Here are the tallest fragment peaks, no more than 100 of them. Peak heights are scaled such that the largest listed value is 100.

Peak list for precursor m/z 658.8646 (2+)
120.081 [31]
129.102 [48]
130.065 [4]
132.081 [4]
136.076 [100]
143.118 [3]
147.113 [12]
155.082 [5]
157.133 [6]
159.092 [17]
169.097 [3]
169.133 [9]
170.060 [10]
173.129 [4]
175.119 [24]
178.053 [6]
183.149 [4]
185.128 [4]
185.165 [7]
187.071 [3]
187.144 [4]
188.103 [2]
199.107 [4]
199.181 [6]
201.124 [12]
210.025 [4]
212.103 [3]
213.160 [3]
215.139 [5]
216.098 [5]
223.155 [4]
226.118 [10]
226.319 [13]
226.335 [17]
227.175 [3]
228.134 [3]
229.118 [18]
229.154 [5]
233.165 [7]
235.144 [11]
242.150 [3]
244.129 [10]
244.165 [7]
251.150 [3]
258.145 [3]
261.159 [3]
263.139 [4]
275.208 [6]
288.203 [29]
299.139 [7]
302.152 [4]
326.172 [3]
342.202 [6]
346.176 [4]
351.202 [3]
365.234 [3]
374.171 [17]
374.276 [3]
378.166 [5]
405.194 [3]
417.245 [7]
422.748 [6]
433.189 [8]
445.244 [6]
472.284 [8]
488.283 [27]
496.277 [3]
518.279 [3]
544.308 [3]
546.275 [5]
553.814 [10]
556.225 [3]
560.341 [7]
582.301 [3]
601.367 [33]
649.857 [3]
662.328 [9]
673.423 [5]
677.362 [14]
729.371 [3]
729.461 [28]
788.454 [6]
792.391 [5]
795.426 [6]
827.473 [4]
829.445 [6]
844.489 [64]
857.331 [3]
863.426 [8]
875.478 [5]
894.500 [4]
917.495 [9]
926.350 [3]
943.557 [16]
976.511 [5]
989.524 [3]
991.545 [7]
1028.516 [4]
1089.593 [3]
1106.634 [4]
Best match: [Gln->pyro-Glu]-QVYVDKLAELR (99%)
PTMs: cyclisation to pyroglutamate on the N-terminus
Theoretical neutral mass: 1315.7136 Da
Cleavages seen: 9 of 10
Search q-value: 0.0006
From protein: Heat shock 70 kDa protein 4 (Hspa4, O88600)
Residues: 669-679
Order not shown by the fragments: Q1-V2
Peak annotations: 175.12 (y1), 288.20 (y2), 417.25 (y3), 488.28 (y4), 601.37 (y5), 729.46 (y6), 365.23 (y6^2), 844.49 (y7), 422.75 (y7^2), 943.56 (y8), 472.28 (y8^2), 553.81 (y9^2), 374.17 (b3), 829.45 (b7), 1089.59 (y9-17), 346.18 (a3), 649.86 (p-18^2), 157.13 (LA-28 internal), 185.13 (LA internal), 235.14 (VY-28 internal), 244.13 (DK internal), 263.14 (VY internal), 378.17 (YVD internal), 136.08 (immonium Y)
Likely co-fragmented peptide: WPEVDDDSIEDLGEVKK/3 at m/z 658.65, with 147.11 (y1), 275.21 (y2), 374.28 (y3), 560.34 (y5), 673.42 (y6), 788.45 (y7), 857.33 (b7), 917.50 (y8)

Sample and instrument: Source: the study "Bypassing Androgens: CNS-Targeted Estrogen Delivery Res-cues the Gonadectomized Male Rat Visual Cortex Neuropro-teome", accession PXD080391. The biological source of the sample is Rattus norvegicus. Sample conditions: strain: Brown Norway; material: visual cortex. Digestion protease: trypsin. What were the spectra measured on? Orbitrap Exploris 480.